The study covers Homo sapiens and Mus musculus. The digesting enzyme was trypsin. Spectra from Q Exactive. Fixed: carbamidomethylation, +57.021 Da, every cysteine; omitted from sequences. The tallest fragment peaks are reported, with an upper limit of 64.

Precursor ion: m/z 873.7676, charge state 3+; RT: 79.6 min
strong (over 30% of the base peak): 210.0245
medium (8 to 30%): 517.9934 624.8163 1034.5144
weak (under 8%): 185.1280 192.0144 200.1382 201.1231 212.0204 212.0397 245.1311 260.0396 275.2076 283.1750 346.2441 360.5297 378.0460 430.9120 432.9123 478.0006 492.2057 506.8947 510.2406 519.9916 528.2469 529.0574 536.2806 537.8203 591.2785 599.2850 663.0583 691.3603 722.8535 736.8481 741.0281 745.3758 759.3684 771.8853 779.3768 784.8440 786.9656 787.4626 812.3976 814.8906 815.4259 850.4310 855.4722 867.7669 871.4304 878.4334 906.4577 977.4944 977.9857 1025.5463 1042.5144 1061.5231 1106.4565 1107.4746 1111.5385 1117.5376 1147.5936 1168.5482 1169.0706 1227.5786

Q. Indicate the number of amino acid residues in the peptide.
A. 24 residues long.

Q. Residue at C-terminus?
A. That is arginine (R).

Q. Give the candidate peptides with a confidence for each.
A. ALVDHENVISCPHLGASTKEAQSR
Confidence: 0.99

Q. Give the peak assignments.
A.
b2 185.1280
b5 536.2806
y13(2+) 691.3603
b13(2+) 736.8481
b7 779.3768
y22(3+) 812.3976
y15(2+) 814.8906
precursor-H2O(3+) 867.7669
y16(2+) 871.4304
b8 878.4334
y8 906.4577
y9 977.4944
y18(2+) 977.9857
y10 1034.5144
y19(2+) 1042.5144
b10-NH3 1061.5231
y11 1147.5936
y21(2+) 1168.5482